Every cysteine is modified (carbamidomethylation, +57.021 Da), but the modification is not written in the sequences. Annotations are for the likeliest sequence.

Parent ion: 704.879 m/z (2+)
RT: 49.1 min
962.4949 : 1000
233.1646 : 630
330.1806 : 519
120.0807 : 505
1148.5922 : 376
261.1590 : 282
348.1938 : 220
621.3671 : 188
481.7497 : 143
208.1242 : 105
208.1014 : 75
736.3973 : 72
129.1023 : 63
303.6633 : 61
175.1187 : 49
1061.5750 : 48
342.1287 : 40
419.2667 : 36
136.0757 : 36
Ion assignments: y1+ +R 175.1187, y5+ 621.3671, y6+ +D 736.3973, y8+ +PE 962.4949, y8++ 481.7497, y10+ +SV 1148.5922, b2+ +FI 261.1590, b3+ +S 348.1938, b3-H2O+ 330.1806, a2+ 233.1646, PED internal 342.1287, imm(F) 120.0807, imm(Y) 136.0757
Hits:
1) FISVPEDYLLGR (confidence 0.99)
PTMs: none
Formula: C66H101N15O19
Bond coverage: 6 of 11
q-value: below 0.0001
Measured neutral mass: 1407.743 Da
Order not shown by the fragments: F1-I2, P5-E6, Y8-G11

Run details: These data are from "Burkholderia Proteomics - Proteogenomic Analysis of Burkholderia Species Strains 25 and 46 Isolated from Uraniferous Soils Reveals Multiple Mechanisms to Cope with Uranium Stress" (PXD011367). Source species: Burkholderia sp. H5.7(2011). Experimental condition: strain: SRS-46; genome: SAMN08567954; material: cells; treatment: untreated (no uranium); dose: 0 µM uranium; time: 1 day; medium: 4 M medium with 0.04% yeast extract. The protease here was trypsin. Mass spectrometer used: Q Exactive.